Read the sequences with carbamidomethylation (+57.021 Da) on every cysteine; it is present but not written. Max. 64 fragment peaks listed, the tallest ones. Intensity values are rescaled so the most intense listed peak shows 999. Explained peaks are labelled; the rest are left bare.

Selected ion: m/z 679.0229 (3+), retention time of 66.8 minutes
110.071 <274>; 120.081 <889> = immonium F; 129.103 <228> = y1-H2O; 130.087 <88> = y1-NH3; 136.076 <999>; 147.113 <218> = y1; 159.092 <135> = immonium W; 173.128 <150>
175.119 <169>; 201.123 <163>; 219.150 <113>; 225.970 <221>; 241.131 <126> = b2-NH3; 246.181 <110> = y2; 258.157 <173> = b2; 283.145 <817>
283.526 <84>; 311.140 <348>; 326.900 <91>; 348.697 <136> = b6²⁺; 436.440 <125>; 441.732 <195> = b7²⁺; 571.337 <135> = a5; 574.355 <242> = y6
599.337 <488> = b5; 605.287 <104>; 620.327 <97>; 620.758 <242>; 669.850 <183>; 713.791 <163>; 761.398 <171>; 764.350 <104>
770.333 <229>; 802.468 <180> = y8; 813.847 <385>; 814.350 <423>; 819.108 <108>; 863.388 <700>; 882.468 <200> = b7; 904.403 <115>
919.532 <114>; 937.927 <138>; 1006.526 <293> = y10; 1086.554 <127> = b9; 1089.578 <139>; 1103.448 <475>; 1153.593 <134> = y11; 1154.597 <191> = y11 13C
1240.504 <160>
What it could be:
#1 TRPPFPWFGM[Oxidation]DIGGTLVK - 99%
Molecular formula: C96H143N23O24S
Monoisotopic mass: 2034.0397 Da
Precursor mass error: +3.5 ppm
Bonds covered: 10 of 17
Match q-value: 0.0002
Measured neutral mass: 2034.047 Da

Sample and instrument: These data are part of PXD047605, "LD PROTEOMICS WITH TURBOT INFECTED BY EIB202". The analysed material came from Scophthalmus maximus. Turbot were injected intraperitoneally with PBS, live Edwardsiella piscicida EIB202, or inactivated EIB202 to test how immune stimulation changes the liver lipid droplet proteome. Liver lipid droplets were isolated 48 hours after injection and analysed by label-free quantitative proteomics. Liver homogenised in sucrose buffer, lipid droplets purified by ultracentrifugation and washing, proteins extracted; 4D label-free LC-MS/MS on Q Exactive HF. Cleavage enzyme: trypsin. How were the spectra acquired? On Q Exactive HF, using HCD.